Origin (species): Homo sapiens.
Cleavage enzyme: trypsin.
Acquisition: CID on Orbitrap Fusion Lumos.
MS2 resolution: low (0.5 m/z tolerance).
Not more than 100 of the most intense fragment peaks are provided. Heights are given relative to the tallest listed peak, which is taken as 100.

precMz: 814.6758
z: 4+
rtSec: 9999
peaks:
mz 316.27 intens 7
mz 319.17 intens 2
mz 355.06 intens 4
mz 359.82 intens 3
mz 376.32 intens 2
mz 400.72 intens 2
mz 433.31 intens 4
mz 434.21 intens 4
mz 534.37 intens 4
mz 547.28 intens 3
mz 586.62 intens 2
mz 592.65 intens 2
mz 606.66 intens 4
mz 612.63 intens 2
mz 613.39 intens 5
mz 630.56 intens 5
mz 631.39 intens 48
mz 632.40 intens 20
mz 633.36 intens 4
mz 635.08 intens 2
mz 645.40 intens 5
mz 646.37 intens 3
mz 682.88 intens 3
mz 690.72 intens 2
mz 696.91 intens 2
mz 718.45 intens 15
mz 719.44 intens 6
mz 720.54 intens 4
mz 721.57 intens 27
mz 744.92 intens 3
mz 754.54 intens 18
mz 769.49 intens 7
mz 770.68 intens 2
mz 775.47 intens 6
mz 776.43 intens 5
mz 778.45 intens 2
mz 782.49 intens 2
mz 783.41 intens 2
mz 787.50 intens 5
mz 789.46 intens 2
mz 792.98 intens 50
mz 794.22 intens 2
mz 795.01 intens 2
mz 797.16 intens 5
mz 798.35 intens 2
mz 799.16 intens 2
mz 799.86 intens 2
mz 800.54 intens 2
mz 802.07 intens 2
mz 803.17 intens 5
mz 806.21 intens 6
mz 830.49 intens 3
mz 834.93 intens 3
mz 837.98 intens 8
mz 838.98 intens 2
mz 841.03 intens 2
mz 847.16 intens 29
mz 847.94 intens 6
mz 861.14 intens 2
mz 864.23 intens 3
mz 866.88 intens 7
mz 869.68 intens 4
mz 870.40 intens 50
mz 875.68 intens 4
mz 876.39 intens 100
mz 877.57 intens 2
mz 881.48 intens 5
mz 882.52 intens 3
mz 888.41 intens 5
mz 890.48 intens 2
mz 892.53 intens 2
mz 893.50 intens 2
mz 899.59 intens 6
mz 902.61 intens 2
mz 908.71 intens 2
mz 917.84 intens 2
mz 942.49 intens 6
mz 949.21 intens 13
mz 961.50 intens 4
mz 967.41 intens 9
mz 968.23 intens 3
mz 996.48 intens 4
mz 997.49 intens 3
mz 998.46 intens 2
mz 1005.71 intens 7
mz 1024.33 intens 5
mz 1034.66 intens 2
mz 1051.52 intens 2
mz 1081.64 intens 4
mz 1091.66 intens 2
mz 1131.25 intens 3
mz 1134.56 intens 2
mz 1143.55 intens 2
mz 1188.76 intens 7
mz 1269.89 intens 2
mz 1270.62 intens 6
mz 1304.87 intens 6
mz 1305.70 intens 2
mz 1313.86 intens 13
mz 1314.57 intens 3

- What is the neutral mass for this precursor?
  The m/z less the proton mass (1.00728), all multiplied by 4, is 3254.674 Da.

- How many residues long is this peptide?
  Length: 26 residues.

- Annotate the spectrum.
  376.32 -> y1 +K[TMT6plex], 433.31 -> y2 +G, 534.37 -> y3 +T, 631.39 -> y4 +P, 718.45 -> y5 +S, 881.48 -> y6 +Y, 996.48 -> y7 +D, 1313.86 -> y22^2, 876.39 -> y22^3, 967.41 -> b16^2, 754.54 -> b19^3 +LDV, 847.16 -> b21^3 +DY, 632.40 -> y4 isotope, 719.44 -> y5 isotope, 882.52 -> y6 isotope, 997.49 -> y7 isotope

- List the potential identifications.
  [TMT6plex]-ALDTPVMVHMDHVSAVLDVDYSPTGK[TMT6plex]
Match probability: 0.99
Lower-ranked matches: none

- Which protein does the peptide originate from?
  DDB1- and CUL4-associated factor 13 (DCAF13, Q9NV06), residues 270 to 295.